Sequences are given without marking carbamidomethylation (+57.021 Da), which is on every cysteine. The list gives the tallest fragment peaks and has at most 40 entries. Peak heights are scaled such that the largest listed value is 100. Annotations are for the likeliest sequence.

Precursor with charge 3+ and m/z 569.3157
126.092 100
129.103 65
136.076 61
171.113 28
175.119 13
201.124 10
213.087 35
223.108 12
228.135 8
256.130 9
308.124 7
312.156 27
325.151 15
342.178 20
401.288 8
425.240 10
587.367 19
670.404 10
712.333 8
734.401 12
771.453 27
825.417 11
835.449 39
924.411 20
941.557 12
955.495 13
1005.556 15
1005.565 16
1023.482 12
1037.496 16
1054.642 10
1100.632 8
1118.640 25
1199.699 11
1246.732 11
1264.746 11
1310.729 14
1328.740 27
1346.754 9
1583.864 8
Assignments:
y1 +R	175.119
y3 +LL	401.288
y4 +W	587.367
y5 +M(+15.99)	734.401
y6 +T	835.449
y5-CH4SO	670.404
y6-CH4SO	771.453
b5-NH3^2+	256.130
Call: NGKEVLK(+100.02)TM(+15.99)WLLR picked at isotope +2
Posterior probability: 20%
Alternative assignments: NGK(+100.02)EVLKTM(+15.99)WLLR picked at isotope +2 (prob. 15%); other (prob. 65%)
Positional isomers that this scan does not fully resolve.

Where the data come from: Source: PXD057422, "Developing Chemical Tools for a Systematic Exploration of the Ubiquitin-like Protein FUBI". Species: Homo sapiens. Experimental condition: strain: HEK293T; material: cell lysate pulldown; extract: neutravidin affinity pulldown. Protein cleavage by trypsin. The mass spectrometer was Orbitrap Exploris 480. Processing: isotope clusters collapsed and converted to charge 1; other peaks left as measured.